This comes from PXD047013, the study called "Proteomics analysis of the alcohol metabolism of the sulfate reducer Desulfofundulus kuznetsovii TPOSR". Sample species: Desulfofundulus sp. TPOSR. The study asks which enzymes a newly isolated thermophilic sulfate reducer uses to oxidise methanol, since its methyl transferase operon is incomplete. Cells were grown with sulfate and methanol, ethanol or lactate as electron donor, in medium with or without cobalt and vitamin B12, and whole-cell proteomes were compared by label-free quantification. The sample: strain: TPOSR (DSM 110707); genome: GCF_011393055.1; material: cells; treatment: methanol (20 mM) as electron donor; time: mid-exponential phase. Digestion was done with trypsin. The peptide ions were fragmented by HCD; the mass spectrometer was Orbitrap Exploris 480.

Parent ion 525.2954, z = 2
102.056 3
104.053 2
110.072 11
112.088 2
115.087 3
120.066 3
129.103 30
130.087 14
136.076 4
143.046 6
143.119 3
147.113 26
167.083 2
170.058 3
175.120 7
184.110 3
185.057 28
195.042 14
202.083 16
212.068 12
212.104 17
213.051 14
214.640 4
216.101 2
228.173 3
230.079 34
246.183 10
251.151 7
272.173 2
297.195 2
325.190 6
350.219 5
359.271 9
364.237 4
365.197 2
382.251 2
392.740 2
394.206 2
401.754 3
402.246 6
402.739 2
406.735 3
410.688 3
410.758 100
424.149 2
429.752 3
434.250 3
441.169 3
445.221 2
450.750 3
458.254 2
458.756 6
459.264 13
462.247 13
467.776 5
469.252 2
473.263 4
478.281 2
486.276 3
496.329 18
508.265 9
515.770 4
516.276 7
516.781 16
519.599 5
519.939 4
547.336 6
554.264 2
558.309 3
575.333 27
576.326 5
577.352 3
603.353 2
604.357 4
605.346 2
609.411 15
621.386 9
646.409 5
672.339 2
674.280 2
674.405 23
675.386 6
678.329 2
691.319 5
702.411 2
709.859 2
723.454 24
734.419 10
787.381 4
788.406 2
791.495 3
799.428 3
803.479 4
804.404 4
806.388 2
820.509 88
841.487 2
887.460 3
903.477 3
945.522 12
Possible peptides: {"DNPNIHLVK": "99%"}
PTMs: none; Chemical formula: C46H76N14O14; Theoretical neutral mass: 1048.5665 Da; Mass error: +9.2 ppm; Matched intensity: 70%; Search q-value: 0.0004; From protein: Quinone-modifying oxidoreductase subunit QmoA (SAMN02745219_03059, A0A1M6L541); Residues the ladder does not order: none
Marked peaks: 110.072 imm H; 129.103 y1-H2O; 130.087 y1-NH3; 147.113 y1; 184.110 internal-NP-CO; 202.083 a2; 212.068 b2-H2O; 212.104 internal-NP; 213.051 b2-NH3; 228.173 y2-H2O; 230.079 b2; 246.183 y2; 251.151 internal-IH; 325.190 internal-PNI; 350.219 internal-HLV; 359.271 y3; 364.237 internal-IHL; 365.197 internal-NIH; 402.246 y7-NH3++; 410.758 y7++; 424.149 b4-NH3; 441.169 b4; 459.264 y8-NH3++; 462.247 internal-PNIH; 467.776 y8++; 478.281 internal-NIHL; 496.329 y4; 516.781 parent-NH3++; 554.264 b5; 575.333 internal-PNIHL; 609.411 y5; 674.405 internal-PNIHLV; 691.319 b6; 723.454 y6; 787.381 b7-NH3; 803.479 y7-NH3; 804.404 b7; 820.509 y7; 903.477 b8